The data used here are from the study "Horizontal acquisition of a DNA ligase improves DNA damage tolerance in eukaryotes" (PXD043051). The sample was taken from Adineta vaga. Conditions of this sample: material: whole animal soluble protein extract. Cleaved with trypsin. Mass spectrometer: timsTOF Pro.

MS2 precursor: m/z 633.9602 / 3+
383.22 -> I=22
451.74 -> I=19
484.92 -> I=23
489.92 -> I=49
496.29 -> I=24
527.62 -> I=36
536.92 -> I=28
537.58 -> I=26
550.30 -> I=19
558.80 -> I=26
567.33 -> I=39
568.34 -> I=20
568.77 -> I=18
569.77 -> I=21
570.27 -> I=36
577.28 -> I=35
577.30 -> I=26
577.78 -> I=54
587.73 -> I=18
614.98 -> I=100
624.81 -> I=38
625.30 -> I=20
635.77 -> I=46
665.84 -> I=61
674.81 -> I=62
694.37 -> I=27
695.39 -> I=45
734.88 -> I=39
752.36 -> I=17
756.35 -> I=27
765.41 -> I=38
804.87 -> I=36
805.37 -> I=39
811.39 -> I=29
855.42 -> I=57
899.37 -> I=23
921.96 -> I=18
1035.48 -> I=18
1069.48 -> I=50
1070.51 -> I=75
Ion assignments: [(383.22, "y3"), (496.29, "y4"), (567.33, "y5"), (695.39, "y6"), (855.42, "y7"), (1070.51, "y9"), (674.81, "y11^2"), (756.35, "y12^2"), (804.87, "y13^2"), (536.92, "y13^3"), (550.30, "y5-NH3"), (899.37, "b7-H2O"), (805.37, "y13^2 iso1")]
Best match: QYPYMFSQC[Carbamidomethyl]QAIHAR
How sure: 50%
Other possibilities: QYPFMYSQC[Carbamidomethyl]QAIHAR (prob. 50%)
The fragments do not clearly separate these candidates.
Observed mass: 1898.859 Da